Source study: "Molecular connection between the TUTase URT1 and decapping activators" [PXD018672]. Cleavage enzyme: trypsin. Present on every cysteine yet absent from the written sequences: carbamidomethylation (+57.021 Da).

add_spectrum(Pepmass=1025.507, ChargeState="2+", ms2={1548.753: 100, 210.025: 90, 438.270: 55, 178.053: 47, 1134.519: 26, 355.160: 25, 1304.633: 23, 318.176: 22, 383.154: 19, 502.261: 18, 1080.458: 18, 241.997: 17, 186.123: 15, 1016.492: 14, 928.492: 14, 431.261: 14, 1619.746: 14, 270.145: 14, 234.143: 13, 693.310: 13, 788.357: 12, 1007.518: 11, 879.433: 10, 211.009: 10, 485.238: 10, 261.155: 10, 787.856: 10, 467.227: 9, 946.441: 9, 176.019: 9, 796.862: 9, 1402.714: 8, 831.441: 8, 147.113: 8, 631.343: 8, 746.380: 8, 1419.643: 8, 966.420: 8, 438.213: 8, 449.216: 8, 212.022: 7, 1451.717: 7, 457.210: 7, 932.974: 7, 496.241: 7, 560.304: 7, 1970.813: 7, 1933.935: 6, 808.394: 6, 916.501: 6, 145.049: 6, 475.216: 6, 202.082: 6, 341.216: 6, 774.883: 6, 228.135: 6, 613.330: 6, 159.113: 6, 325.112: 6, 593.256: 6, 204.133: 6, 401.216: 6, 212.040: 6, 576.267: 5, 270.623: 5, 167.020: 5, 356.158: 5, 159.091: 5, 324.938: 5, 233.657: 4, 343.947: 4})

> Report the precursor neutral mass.
2048.999 Da [(m/z − 1.00728) × 2].

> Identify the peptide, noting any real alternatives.
GKTSQPFGLTSGEEAELGGGK 99%

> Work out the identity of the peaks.
147.113,y1
186.123,b2
204.133,y2
228.135,LGG internal
261.155,y3
270.145,b3-NH3
318.176,y4
431.261,y5
485.238,b5-NH3
502.261,b5
560.304,y6
613.330,y7-H2O
631.343,y7
746.380,b7
774.883,y16²⁺
916.501,b9
946.441,y10
1016.492,p-H2O²⁺
1134.519,y12
1304.633,y14
1451.717,y15
1548.753,y16
1619.746,b16